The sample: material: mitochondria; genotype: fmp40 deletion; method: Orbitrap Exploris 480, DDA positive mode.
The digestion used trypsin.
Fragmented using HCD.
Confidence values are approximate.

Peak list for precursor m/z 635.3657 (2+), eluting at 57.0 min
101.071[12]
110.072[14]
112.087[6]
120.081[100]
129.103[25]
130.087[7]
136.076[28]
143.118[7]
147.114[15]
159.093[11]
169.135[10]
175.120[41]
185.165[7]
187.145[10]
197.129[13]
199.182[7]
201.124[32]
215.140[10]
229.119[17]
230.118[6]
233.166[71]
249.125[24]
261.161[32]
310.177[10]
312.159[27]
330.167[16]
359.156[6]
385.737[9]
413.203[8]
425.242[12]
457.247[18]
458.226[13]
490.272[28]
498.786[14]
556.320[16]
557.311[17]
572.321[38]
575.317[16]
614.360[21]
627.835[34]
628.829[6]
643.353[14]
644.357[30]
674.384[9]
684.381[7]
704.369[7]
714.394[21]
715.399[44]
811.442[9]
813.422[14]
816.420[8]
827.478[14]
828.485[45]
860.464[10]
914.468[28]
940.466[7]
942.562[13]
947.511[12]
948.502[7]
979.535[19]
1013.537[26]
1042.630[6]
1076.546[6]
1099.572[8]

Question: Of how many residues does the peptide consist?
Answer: 12 residues.

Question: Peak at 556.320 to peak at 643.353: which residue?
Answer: The gap equals 87.033 and corresponds to serine (S), which has a residue mass of 87.032.

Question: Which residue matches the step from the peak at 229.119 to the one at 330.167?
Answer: Peak-to-peak difference 101.048; matches threonine (T), residue mass 101.048.

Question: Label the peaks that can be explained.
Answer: 112.09 is imm R-17; 175.12 is y1; 201.12 is a2; 229.12 is b2; 312.16 is b3-18; 330.17 is b3; 425.24 is b4-18; 556.32 is y5; 643.35 is y6; 827.48 is y8

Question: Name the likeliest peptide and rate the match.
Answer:
1) DLTILASGPNLR, very high

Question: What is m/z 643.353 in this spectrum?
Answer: The peak at m/z 643.353 is the ion y6, which here means the last 6 residues (SGPNLR), charge 1+.

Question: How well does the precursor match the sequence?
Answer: Compared with the calculated m/z (635.3617), the error amounts to +6.3 ppm.

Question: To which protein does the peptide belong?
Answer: Mitochondrial metal transporter 2 (MMT2, Q08970), residues 390 to 401.